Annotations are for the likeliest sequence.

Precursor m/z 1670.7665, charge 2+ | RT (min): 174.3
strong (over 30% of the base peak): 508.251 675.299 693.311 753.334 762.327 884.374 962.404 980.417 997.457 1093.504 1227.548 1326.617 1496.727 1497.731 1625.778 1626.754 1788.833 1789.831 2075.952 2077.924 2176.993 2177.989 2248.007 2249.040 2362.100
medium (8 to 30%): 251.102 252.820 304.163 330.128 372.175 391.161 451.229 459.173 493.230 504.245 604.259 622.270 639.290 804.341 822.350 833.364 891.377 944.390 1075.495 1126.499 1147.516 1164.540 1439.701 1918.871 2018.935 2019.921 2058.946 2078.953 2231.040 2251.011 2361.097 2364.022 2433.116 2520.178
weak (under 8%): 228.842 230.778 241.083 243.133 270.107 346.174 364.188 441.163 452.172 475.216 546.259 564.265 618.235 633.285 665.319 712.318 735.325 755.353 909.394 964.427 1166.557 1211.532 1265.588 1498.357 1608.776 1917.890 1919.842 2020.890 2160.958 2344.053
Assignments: 1227.548: y10, 508.251: y4, 884.374: y7, 2177.989: y19+i, 2075.952: y18, 1497.731: y13+i, 753.334: y6, 962.404: b9-H2O, 1496.727: y13, 997.457: y8, 2176.993: y19, 1789.831: y15+i, 1326.617: y11, 2248.007: y20, 693.311: b6, 1788.833: y15, 1093.504: b10, 675.299: b6-H2O, 1625.778: y14, 980.417: b9, 2362.100: y21+i, 639.290: y5, 822.350: b7, 1126.499: y9, 1075.495: b10-H2O, 2361.097: y21, 1164.540: b11, 493.230: b4, 622.270: b5, 330.128: int EEA, 251.102: b2, 304.163: y2, 604.259: b5-H2O, 2058.946: y18-NH3, 804.341: b7-H2O, 891.377: b8-H2O, 1439.701: y12, 451.229: y3, 459.173: int EEAE, 2018.935: y17, 372.175: int IEE, 346.174: b3-H2O, 909.394: b8, 735.325: y6-H2O, 475.216: b4-H2O, 243.133: int IE, 2344.053: b22, 1917.890: y16, 1265.588: b12, 364.188: b3
Interpretation: SYIEEAESALATGTEYEGLVTEIMNMGFER
Assignment confidence: high
Lower-ranked matches: -
Modified residues: none; Calculated mass: 3339.5163 Da; Precursor mass error: +0.6 ppm; Share of listed intensity explained: 74%; Protein: UV excision repair protein RAD23 (NEMVEDRAFT_v1g246958, A7SRL4); Location: 147-176; Taxon: Nematostella vectensis; Observed mass: 3339.518 Da

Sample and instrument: The sample was obtained from Nematostella vectensis. Enzymatic digestion was performed using trypsin. MS instrument: Q Exactive | fragmentation: HCD.